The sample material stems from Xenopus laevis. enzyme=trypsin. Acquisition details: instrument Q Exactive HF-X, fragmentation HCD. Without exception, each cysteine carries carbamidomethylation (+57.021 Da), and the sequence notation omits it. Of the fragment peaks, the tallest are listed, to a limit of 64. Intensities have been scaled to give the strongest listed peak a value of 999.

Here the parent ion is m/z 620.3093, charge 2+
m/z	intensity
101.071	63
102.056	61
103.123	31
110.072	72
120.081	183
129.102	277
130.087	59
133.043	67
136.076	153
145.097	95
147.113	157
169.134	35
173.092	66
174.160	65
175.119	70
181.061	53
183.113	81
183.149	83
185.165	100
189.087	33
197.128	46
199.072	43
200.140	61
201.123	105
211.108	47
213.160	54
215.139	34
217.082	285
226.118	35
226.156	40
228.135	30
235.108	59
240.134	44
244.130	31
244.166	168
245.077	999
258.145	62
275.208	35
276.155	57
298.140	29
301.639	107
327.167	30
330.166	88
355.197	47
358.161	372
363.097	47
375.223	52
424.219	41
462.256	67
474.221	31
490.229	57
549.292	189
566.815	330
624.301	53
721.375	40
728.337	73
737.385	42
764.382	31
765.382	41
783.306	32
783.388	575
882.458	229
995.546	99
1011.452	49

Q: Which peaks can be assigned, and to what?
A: 147.113 [y(1) +K], 276.155 [y(2) +E], 375.223 [y(3) +V], 462.256 [y(4) +S], 549.292 [y(5) +S], 783.388 [y(7) +YA], 882.458 [y(8) +V], 995.546 [y(9) +L], 245.077 [b(2) +DE], 358.161 [b(3) +L], 129.102 [y(1)-H2O], 130.087 [y(1)-NH3], 258.145 [y(2)-H2O], 765.382 [y(7)-H2O], 217.082 [a(2)], 330.166 [a(3)], 185.165 [internal LV-CO], 213.160 [internal LV], 235.108 [internal YA], 102.056 [immonium E], 136.076 [immonium Y]

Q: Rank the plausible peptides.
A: DELVYASSVEK
Conf.: 99%

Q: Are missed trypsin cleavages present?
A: None.